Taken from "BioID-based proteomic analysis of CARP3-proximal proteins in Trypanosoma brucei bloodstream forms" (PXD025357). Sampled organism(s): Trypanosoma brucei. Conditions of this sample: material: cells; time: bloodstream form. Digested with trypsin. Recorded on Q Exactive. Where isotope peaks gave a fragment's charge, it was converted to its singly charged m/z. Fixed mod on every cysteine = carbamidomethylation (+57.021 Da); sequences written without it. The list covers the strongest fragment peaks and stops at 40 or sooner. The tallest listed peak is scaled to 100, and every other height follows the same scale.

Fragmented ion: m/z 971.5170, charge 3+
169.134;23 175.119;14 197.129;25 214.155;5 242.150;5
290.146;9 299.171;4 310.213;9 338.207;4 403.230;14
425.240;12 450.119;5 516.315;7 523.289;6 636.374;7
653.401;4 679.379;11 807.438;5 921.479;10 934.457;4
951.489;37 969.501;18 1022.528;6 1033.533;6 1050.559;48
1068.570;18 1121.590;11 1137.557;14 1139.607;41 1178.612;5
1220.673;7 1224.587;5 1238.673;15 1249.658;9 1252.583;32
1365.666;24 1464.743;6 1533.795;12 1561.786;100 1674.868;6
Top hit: QILGQLDGGSVAVLPVIDS(fo)TNQYLLDR (0.85)
Modifications: formylation on S19
Calculated monoisotopic mass: 2911.5291 Da
Mass error: +0.0 ppm
Share of listed intensity explained: 93%
Bond coverage: 19 of 26
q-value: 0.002
Taxon: Escherichia coli
Fragment matches: y13 1561.786, b11-18 1050.559, b12 1139.607, b10-18 951.489, y10 1252.583, PV internal 197.129, y11 1365.666, PV-28 internal 169.134, b11 1068.570, b10 969.501, b13 1238.673, y1 175.119, y3 403.230, y9 1137.557, PVID internal 425.240, b12-18 1121.590, y5 679.379, y7 921.479, VLP internal 310.213, y2 290.146, y4 516.315, b6-17 636.374, b13-18 1220.673, y12 1464.743, y14 1674.868, y8 1022.528, b5-17 523.289, a2 214.155, b2 242.150, y6 807.438, y22-17^2+ 1178.612, b6 653.401, LGQ internal 299.171, b3-17 338.207